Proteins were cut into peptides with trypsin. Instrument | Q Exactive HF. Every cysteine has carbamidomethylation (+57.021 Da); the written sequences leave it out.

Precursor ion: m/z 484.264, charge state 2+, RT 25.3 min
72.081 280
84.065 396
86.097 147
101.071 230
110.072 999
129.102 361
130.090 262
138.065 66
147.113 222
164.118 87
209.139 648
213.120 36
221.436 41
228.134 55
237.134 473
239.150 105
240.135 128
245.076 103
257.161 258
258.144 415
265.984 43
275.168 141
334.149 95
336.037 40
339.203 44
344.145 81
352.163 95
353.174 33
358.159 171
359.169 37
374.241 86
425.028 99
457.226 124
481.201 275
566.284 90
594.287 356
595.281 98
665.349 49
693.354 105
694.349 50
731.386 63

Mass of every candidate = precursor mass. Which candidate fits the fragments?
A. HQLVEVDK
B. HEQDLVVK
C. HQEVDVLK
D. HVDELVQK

The answer is D. Matched b and y fragment ions: 1 for A, 1 for B, 1 for C and 9 for D.

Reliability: very strong, 99%
Annotation: y1 (147.11), y2 (275.17), y3 (374.24), y6 (731.39), b2 (237.13), b3 (352.16), b4 (481.20), b5 (594.29), b6 (693.35), y1-H2O (129.10), y2-H2O (257.16), y2-NH3 (258.14), b3-H2O (334.15), a2 (209.14), internal VQ (228.13), internal DE (245.08), internal VDE (344.15), internal DEL (358.16), internal VDEL (457.23), immonium V (72.08), immonium L/I (86.10), immonium Q (101.07), immonium H (110.07)